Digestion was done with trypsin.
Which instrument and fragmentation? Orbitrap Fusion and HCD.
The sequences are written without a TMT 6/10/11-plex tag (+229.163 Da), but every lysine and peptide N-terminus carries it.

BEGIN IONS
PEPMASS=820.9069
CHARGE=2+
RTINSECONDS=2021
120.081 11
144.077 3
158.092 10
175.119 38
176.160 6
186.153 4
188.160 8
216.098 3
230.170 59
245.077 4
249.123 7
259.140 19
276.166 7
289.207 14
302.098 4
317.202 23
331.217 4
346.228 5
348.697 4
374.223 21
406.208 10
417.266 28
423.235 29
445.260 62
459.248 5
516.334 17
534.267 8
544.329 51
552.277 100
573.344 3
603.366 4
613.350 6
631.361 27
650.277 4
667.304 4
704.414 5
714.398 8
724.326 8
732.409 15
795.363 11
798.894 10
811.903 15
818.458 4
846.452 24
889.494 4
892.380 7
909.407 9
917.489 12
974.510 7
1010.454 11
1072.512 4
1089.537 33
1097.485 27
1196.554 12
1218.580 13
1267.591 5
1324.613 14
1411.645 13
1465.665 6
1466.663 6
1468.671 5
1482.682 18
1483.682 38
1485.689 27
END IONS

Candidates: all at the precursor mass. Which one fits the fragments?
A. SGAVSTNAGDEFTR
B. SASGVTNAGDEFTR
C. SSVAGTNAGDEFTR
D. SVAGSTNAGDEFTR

Option A. Matched b and y ions: 24 for A, 18 for B, 18 for C and 20 for D.

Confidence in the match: secure, 99%
Assigned peaks:
120.081	F immonium
158.092	y1-NH3
175.119	y1
216.098	internal TN
230.170	intact tag
245.077	internal DE
249.123	internal FT
259.140	y2-NH3
276.166	y2
289.207	a1
302.098	internal GDE
317.202	b1
346.228	a2
374.223	b2
406.208	y3-NH3
417.266	a3
423.235	y3
445.260	b3
516.334	a4
534.267	y4-H2O
544.329	b4
552.277	y4
603.366	a5
613.350	b5-H2O
631.361	b5
650.277	y5-NH3
667.304	y5
704.414	a6
714.398	b6-H2O
724.326	y6
732.409	b6
795.363	y7
811.903	parent-H2O(2+)
818.458	a7
846.452	b7
889.494	a8
892.380	y8-NH3
909.407	y8
917.489	b8
974.510	b9
1010.454	y9
1072.512	b10-NH3
1089.537	b10
1097.485	y10
1196.554	y11
1218.580	b11
1267.591	y12
1324.613	y13